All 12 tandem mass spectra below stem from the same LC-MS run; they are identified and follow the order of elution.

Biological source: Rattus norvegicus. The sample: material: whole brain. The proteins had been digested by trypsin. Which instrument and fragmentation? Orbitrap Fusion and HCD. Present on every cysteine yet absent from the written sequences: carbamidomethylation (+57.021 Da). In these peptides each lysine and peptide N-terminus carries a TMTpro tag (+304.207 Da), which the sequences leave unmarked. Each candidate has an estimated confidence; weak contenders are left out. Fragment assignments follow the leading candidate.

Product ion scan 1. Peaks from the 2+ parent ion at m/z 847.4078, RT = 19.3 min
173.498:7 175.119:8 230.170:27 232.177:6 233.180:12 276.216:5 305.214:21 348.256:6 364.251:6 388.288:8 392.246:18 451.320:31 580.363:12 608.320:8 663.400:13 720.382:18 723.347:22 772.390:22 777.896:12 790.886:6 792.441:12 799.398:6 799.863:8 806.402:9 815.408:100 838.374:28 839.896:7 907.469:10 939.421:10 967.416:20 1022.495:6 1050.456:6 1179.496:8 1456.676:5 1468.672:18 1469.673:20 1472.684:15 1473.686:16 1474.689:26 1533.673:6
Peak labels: {"815.408": "precursor-64^2+", "451.320": "y1", "838.374": "b5", "723.347": "b4", "305.214": "tag ion", "967.416": "b6", "392.246": "b1", "663.400": "y3-64", "580.363": "y2", "792.441": "y4-64", "939.421": "a6", "907.469": "y5-64", "608.320": "b3", "1179.496": "b8-64", "364.251": "a1", "1022.495": "y6-64", "1050.456": "b7-64"}
Best candidate: SSEDDEM(+15.99)EK
How sure: secure, 99%
Elemental formula: C56[13C]14H114N12[15N]4O29S | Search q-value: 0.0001

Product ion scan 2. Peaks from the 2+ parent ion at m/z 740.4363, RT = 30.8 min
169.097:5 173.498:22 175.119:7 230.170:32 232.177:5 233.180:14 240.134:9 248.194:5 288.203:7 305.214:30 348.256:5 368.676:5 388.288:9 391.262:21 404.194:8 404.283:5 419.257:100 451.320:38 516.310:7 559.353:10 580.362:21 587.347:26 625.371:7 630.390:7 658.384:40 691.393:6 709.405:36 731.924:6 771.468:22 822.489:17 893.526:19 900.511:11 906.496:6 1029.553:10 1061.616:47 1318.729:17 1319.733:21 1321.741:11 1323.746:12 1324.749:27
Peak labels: {"419.257": "b1", "1061.616": "y7", "658.384": "b4", "451.320": "y1", "709.405": "y3", "305.214": "tag ion", "587.347": "b3", "771.468": "b5", "391.262": "a1", "580.362": "y2", "893.526": "y5", "822.489": "y4", "900.511": "b6", "559.353": "a3", "1029.553": "b7", "240.134": "internal-PAA", "516.310": "b2", "630.390": "a4", "731.924": "precursor-17^2+", "691.393": "y3-18", "169.097": "internal-PA"}
Best candidate: NPAAIEEK
How sure: secure, 99%
Elemental formula: C53[13C]14H112N12[15N]4O20 | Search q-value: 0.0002

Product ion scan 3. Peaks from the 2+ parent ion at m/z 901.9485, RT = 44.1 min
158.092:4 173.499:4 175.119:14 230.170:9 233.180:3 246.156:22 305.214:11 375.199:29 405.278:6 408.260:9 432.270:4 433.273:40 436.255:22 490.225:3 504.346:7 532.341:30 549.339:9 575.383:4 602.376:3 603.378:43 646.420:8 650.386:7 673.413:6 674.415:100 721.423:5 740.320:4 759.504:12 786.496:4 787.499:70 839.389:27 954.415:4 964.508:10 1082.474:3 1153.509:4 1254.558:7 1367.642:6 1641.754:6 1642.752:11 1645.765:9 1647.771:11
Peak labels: {"375.199": "y3", "839.389": "y7", "246.156": "y2", "436.255": "b1", "175.119": "y1", "305.214": "tag ion", "964.508": "b6", "549.339": "b2", "408.260": "a1", "650.386": "b3", "1254.558": "y11", "1367.642": "y12", "721.423": "b4", "954.415": "y8", "740.320": "y6", "158.092": "y1-17", "1153.509": "y10", "1082.474": "y9", "490.225": "y4"}
Best candidate: MLTAQDVSYDEAR
How sure: secure, 99%
Elemental formula: C70[13C]7H124N18[15N]2O27S | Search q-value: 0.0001

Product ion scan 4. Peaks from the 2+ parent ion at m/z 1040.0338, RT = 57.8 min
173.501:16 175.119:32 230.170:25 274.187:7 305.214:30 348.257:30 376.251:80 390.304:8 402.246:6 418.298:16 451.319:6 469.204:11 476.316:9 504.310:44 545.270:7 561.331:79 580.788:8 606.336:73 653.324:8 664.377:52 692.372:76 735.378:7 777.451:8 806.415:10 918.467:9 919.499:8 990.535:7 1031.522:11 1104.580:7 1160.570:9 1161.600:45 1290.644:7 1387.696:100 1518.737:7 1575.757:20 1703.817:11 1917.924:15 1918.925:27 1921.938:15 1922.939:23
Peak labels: {"1387.696": "y14", "376.251": "b1", "561.331": "b3", "692.372": "b4", "606.336": "y5", "664.377": "a4", "1161.600": "y12", "504.310": "b2", "175.119": "y1", "305.214": "tag ion", "348.257": "a1", "1575.757": "y16", "1703.817": "y17", "469.204": "internal-PEGGGA", "1031.522": "precursor-17^2+", "806.415": "y7", "918.467": "b6", "1160.570": "b10", "476.316": "a2", "919.499": "y8", "1290.644": "y13", "1104.580": "y11", "1518.737": "y15", "274.187": "y2", "990.535": "y9", "735.378": "y6", "402.246": "y3"}
Best candidate: AQGMPEGGGALAEGFQVR
How sure: secure, 99%
Elemental formula: C83[13C]7H144N24[15N]2O28S | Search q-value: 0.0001

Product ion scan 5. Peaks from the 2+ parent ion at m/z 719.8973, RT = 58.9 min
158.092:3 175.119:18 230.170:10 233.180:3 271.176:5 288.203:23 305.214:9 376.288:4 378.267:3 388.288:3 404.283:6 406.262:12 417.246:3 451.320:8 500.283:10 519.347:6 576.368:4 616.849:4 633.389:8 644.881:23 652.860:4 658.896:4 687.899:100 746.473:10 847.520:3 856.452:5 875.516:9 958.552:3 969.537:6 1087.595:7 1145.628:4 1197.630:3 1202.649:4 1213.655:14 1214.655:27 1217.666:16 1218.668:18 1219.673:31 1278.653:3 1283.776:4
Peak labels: {"687.899": "precursor-64^2+", "288.203": "y2", "175.119": "y1", "406.262": "b1", "500.283": "y4-64", "746.473": "b5", "305.214": "tag ion", "875.516": "b6", "633.389": "b4", "1087.595": "b8-64", "969.537": "y9-64", "519.347": "b2", "856.452": "y8-64", "271.176": "y2-17", "576.368": "b3", "378.267": "a1", "417.246": "y3", "158.092": "y1-17", "847.520": "a6", "958.552": "b7-64"}
Best candidate: TLGGLEM(+15.99)ELR
How sure: secure, 99%
Elemental formula: C55[13C]7H108N14[15N]2O20S | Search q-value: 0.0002

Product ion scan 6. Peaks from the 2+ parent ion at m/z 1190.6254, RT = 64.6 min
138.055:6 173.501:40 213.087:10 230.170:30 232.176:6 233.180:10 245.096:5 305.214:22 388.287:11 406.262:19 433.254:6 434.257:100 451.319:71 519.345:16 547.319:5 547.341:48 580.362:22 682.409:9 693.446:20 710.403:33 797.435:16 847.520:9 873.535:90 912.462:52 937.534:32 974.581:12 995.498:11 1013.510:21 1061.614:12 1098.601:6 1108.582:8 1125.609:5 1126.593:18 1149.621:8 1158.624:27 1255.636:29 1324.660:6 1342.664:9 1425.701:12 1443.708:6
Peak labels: {"434.257": "b1", "873.535": "y5-64", "451.319": "y1", "912.462": "b5", "547.341": "b2", "710.403": "b3", "937.534": "y5", "1255.636": "b8", "1158.624": "precursor-64^2+", "580.362": "y2", "305.214": "tag ion", "1013.510": "b6", "693.446": "y3", "406.262": "a1", "1126.593": "b7", "519.345": "a2", "797.435": "b4", "974.581": "y6-64", "1425.701": "b10-18", "1061.614": "y7-64", "995.498": "b6-18", "1342.664": "b9", "682.409": "a3", "1108.582": "b7-18", "1098.601": "a7", "1443.708": "b10", "1324.660": "b9-18", "1125.609": "y7", "245.096": "internal-PM(+15.99)"}
Best candidate: EIYSDTLESTPM(+15.99)LEK
How sure: secure, 99%
Elemental formula: C92[13C]14H172N18[15N]4O36S | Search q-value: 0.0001

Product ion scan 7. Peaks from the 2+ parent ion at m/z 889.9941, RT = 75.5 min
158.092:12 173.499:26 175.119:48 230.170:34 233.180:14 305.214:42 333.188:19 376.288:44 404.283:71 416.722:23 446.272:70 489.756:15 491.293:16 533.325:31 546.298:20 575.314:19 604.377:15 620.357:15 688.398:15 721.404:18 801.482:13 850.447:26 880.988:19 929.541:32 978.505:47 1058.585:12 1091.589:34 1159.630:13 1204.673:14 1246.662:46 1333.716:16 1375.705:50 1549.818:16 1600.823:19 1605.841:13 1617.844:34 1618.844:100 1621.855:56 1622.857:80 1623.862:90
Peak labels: {"404.283": "b1", "446.272": "y4", "1375.705": "y12", "175.119": "y1", "978.505": "b6", "1246.662": "y11", "376.288": "a1", "305.214": "tag ion", "1091.589": "b7", "929.541": "y8", "533.325": "b2", "850.447": "b5", "333.188": "y3", "575.314": "y5", "880.988": "precursor-18^2+", "721.404": "b4", "1333.716": "b9", "688.398": "y6", "620.357": "b3", "1204.673": "b8", "801.482": "y7", "1159.630": "y10", "158.092": "y1-17", "1058.585": "y9"}
Best candidate: VESTEQLIEIASR
How sure: secure, 99%
Elemental formula: C70[13C]7H132N18[15N]2O27 | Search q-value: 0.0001

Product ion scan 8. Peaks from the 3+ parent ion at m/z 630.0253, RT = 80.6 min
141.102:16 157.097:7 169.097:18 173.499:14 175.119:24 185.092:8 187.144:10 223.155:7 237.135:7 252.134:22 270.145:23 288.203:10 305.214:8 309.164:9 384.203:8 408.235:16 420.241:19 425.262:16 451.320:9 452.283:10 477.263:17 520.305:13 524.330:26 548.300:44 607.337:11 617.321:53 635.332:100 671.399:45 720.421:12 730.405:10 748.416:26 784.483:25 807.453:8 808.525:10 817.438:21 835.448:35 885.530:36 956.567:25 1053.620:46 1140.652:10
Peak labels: {"635.332": "b4", "617.321": "b4-18", "1053.620": "y9", "671.399": "y5", "548.300": "b3", "885.530": "y7", "835.448": "b6", "748.416": "b5", "524.330": "y4", "956.567": "y8", "784.483": "y6", "175.119": "y1", "270.145": "internal-PAT", "252.134": "internal-PAT-18", "817.438": "b6-18", "420.241": "b1", "169.097": "internal-PA", "477.263": "b2", "141.102": "internal-PA-28", "408.235": "y3-17", "425.262": "y3", "520.305": "a3", "720.421": "a5", "607.337": "a4", "730.405": "b5-18", "288.203": "y2", "1140.652": "y10", "807.453": "a6", "305.214": "tag ion", "185.092": "internal-SP", "384.203": "internal-FVH", "237.135": "internal-VH", "157.097": "internal-SP-28"}
Best candidate: DGASLSPATLFVHIR
How sure: secure, 99%
Elemental formula: C79[13C]7H139N21[15N]2O24 | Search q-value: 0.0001

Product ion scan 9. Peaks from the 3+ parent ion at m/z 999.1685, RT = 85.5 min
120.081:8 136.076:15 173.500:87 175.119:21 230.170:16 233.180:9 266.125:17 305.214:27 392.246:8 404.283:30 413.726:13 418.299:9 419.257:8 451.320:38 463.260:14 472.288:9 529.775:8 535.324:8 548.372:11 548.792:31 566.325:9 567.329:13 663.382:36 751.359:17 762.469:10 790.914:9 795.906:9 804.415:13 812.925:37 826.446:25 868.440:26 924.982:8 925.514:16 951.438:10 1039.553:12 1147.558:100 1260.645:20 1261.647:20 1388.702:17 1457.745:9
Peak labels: {"1147.558": "y10", "663.382": "b3", "404.283": "b1", "305.214": "tag ion", "868.440": "b13^2+", "826.446": "b4", "175.119": "y1", "1261.647": "y11 M+1", "1260.645": "y11", "266.125": "internal-HQ", "1388.702": "y12", "751.359": "y6", "925.514": "b5", "136.076": "Imm-Y", "804.415": "b12^2+", "1039.553": "b6", "951.438": "y8", "795.906": "b12-17^2+", "535.324": "b2", "924.982": "b14^2+"}
Best candidate: VMQYVNGATTTHQLPVAEAMLTCR
How sure: probable, 90%
Elemental formula: C122[13C]7H212N34[15N]2O39S3 | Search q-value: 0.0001

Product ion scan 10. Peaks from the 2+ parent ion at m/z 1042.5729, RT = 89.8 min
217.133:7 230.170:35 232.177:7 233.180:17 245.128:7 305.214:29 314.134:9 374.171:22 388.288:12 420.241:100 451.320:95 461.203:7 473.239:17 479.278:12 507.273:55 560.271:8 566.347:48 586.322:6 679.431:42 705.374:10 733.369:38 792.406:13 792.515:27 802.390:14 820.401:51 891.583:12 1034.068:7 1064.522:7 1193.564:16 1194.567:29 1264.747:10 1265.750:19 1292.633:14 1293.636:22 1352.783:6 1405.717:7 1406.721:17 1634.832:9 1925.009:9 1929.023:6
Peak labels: {"420.241": "b1", "451.320": "y1", "507.273": "b2", "820.401": "b5", "566.347": "y2", "679.431": "y3", "733.369": "b4", "305.214": "tag ion", "792.515": "y4", "374.171": "internal-PFE", "473.239": "internal-PFEV", "1193.564": "b8", "1292.633": "b9", "802.390": "b5-18", "792.406": "a5", "479.278": "a2", "891.583": "y5", "705.374": "a4", "1264.747": "y8", "314.134": "internal-SPE", "217.133": "internal-PF-28", "1064.522": "b7", "461.203": "internal-ESPF", "1034.068": "precursor-17^2+", "1405.717": "b10", "245.128": "internal-PF", "586.322": "internal-PFEVI"}
Best candidate: DSPESPFEVIIDK
How sure: secure, 99%
Elemental formula: C82[13C]14H152N16[15N]4O30 | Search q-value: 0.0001

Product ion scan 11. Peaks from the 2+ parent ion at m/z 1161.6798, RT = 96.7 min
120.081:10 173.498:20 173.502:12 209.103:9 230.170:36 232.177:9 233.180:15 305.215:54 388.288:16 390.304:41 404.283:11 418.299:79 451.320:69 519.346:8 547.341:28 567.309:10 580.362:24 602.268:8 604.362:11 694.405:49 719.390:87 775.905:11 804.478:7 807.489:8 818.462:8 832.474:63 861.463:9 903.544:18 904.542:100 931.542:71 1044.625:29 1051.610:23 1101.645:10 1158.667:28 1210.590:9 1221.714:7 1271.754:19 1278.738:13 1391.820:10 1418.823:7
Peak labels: {"904.542": "y5", "719.390": "b4", "418.299": "b1", "931.542": "b6", "451.320": "y1", "832.474": "b5", "305.215": "tag ion", "694.405": "y3", "390.304": "a1", "1044.625": "b7", "547.341": "b2", "1158.667": "b9", "580.362": "y2", "1051.610": "y6", "1271.754": "b10", "903.544": "a6", "1278.738": "y9", "604.362": "b3", "120.081": "Imm-F", "1391.820": "y10", "1101.645": "b8", "519.346": "a2", "807.489": "y4", "804.478": "a5", "1418.823": "b11", "1221.714": "y8"}
Best candidate: IEGDLVLGGLFPINEK
How sure: secure, 99%
Elemental formula: C95[13C]14H178N20[15N]4O30 | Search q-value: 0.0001

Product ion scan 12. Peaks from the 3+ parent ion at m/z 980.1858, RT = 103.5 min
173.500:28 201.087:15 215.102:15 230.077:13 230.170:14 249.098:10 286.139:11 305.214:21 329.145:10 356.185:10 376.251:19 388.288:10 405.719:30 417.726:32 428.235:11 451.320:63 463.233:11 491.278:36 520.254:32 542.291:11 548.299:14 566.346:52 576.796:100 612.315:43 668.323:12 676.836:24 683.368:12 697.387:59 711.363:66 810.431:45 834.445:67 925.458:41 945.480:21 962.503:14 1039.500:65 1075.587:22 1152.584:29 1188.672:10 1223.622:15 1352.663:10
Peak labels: {"834.445": "y4", "711.363": "b4", "1039.500": "b7", "451.320": "y1", "697.387": "y3", "566.346": "y2", "810.431": "b5", "925.458": "b6", "491.278": "b2", "417.726": "y4^2+", "1152.584": "b8", "1075.587": "y6", "945.480": "y5-17", "305.214": "tag ion", "376.251": "b1", "201.087": "internal-AE", "1223.622": "b9", "215.102": "internal-VD", "548.299": "b3", "962.503": "y5", "230.077": "internal-DN", "683.368": "a4", "286.139": "internal-AVD", "329.145": "internal-VDN", "1352.663": "b10", "1188.672": "y7"}
Best candidate: ADGYVDNLAEAVDLLLQHMDK
How sure: secure, 99%
Elemental formula: C117[13C]14H210N28[15N]4O41S | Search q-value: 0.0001